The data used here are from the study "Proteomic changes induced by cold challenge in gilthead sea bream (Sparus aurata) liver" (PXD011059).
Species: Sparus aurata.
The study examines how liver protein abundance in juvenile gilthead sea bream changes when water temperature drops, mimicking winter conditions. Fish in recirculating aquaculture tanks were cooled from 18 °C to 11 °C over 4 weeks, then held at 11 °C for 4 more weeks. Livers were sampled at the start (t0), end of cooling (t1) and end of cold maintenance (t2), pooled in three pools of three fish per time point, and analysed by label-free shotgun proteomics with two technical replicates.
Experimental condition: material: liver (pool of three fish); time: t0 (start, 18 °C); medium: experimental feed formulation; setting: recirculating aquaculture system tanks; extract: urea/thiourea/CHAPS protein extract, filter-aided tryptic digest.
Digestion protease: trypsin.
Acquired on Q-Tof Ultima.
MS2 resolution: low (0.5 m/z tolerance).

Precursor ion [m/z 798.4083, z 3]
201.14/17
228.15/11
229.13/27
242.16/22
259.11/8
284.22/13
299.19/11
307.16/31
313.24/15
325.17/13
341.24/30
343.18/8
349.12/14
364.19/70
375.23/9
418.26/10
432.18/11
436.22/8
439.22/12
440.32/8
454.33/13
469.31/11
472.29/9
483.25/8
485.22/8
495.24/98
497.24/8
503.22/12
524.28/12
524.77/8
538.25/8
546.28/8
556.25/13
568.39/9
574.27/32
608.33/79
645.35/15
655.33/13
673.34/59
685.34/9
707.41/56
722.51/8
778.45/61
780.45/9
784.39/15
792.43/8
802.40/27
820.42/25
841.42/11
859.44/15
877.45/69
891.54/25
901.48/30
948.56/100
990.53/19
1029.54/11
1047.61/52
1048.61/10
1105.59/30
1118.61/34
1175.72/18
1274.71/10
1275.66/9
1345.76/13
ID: VEPGSTC[Carbamidomethyl]AVFGLGAVGLAVIMGC[Carbamidomethyl]K
Confidence: 0.99
Monoisotopic mass: 2392.1953 Da | Precursor error: +3.2 ppm | Matched intensity: 61% | Cleavages seen: 16 of 23 | Neutral mass: 2392.203 Da | Residues the ladder does not order: V1-E2, P3-A8, C23-K24
Explained peaks:
| m/z | ion |
|---|---|
| 201.14 | a2 |
| 229.13 | b2 |
| 307.16 | y2 |
| 364.19 | y3 |
| 495.24 | y4 |
| 608.33 | y5 |
| 645.35 | y13(2+) |
| 673.34 | y14(2+) |
| 707.41 | y6 |
| 778.45 | y7 |
| 784.39 | b8-18 |
| 792.43 | p-18(3+) |
| 802.40 | b8 |
| 891.54 | y8 |
| 901.48 | b9 |
| 948.56 | y9 |
| 1029.54 | y10-18 |
| 1047.61 | y10 |
| 1105.59 | b11 |
| 1118.61 | y11 |
| 1175.72 | y12 |
| 1345.76 | y14 |